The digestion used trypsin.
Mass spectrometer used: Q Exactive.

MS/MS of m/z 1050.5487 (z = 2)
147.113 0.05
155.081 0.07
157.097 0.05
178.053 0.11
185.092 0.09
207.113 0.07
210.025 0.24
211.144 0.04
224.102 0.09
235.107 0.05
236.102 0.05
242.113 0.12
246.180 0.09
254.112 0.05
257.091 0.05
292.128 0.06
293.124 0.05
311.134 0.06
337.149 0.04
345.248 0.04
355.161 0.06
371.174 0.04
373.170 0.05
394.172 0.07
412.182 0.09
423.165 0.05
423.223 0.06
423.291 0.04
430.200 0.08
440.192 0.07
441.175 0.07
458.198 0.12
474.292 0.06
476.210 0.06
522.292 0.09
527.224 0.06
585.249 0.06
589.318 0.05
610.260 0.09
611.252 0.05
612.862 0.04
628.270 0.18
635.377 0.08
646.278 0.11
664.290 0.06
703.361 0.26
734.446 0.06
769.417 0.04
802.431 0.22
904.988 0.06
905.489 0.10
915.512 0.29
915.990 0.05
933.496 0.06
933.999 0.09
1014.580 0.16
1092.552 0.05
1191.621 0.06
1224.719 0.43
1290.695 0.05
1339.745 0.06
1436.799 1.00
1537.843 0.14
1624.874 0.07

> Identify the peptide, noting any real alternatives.
SFGPSSTPDPIVLVNDEVVK
Estimated confidence: near certain, 99%

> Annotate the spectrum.
y1 = 147.113, GP internal = 155.081, PS-CO internal = 157.097, PS internal = 185.092, a2 = 207.113, PI internal = 211.144, GPS-H2O internal = 224.102, b2 = 235.107, GPS internal = 242.113, y2 = 246.180, b3 = 292.128, y3 = 345.248, b4-H2O = 371.174, PSST internal = 373.170, PDPI internal = 423.223, b5-H2O = 458.198, y4 = 474.292, b5 = 476.210, PDPIV internal = 522.292, PSSTPD internal = 585.249, y5 = 589.318, y11^2 = 612.862, PDPIVL internal = 635.377, b7-H2O = 646.278, b7 = 664.290, y6 = 703.361, y7 = 802.431, y17^2 = 904.988, y17^2 iso1 = 905.489, y8 = 915.512, y18^2 = 933.496, y18^2 iso1 = 933.999, y9 = 1014.580, y11 = 1224.719, y12 = 1339.745, y13 = 1436.799, y14 = 1537.843, y15 = 1624.874

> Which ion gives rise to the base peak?
What appears at m/z 1436.799 is y13, namely the last 13 residues (PDPIVLVNDEVVK), charge 1+.

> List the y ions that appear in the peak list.
y1, y2, y3, y4, y5, y6, y7, y8, y9, y11, y12, y13, y14, y15, y17 and y18.

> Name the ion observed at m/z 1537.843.
m/z 1537.843 is identified as y14, representing the last 14 residues (TPDPIVLVNDEVVK), charge 1+.